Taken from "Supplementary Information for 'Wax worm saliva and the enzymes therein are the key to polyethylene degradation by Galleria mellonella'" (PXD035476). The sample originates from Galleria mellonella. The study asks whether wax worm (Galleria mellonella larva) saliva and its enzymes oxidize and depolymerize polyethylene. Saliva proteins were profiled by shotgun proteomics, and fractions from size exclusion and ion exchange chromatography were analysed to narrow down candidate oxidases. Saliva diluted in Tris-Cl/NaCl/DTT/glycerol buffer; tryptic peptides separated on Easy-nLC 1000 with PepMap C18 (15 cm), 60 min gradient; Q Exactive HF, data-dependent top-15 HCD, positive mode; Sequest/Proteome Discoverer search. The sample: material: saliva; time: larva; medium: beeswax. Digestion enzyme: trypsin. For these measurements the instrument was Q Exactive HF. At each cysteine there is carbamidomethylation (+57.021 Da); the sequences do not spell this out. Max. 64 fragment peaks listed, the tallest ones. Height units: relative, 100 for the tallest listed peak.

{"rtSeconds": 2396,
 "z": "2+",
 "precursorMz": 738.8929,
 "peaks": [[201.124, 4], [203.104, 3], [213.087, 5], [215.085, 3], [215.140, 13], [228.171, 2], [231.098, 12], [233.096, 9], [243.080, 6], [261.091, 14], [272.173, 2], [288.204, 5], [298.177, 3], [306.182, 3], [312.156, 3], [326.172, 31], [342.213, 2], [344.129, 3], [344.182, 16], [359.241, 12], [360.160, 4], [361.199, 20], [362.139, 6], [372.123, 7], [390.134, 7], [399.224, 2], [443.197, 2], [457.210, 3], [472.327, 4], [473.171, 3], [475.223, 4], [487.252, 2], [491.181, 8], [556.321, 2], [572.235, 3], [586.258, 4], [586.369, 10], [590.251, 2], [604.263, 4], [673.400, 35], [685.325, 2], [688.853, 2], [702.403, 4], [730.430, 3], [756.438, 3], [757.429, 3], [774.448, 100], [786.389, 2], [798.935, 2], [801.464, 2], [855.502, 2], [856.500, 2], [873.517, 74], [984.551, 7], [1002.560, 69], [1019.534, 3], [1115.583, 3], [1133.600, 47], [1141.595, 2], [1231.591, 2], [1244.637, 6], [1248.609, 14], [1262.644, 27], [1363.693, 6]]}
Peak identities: {"288.20": "y2 +LR", "359.24": "y3 +A", "472.33": "y4 +I", "586.37": "y5 +N", "673.40": "y6 +S", "774.45": "y7 +T", "873.52": "y8 +V", "1002.56": "y9 +E", "1133.60": "y10 +M", "1262.64": "y11 +E", "1363.69": "y12 +T", "215.14": "b2 +LT", "344.18": "b3 +E", "475.22": "b4 +M", "604.26": "b5 +E", "342.21": "y3-NH3", "756.44": "y7-H2O", "757.43": "y7-NH3", "855.50": "y8-H2O", "984.55": "y9-H2O", "1115.58": "y10-H2O", "1244.64": "y11-H2O", "326.17": "b3-H2O", "457.21": "b4-H2O", "586.26": "b5-H2O", "685.33": "b6-H2O", "201.12": "internal-VT", "203.10": "internal-TE-CO", "213.09": "internal-TE-H2O", "231.10": "internal-TE", "233.10": "internal-EM-CO", "243.08": "internal-EM-H2O", "261.09": "internal-EM", "344.13": "internal-TEM-H2O", "360.16": "internal-MEV", "362.14": "internal-TEM", "372.12": "internal-EME-H2O", "390.13": "internal-EME", "491.18": "internal-TEME"}
Matches: {"LTEMEVTSNIALR": "near certain"}
Chemical formula: C62H109N17O22S | Error: +4.0 ppm | Bonds covered: 11 of 12 | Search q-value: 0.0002 | Stretches of unproven order: L12-R13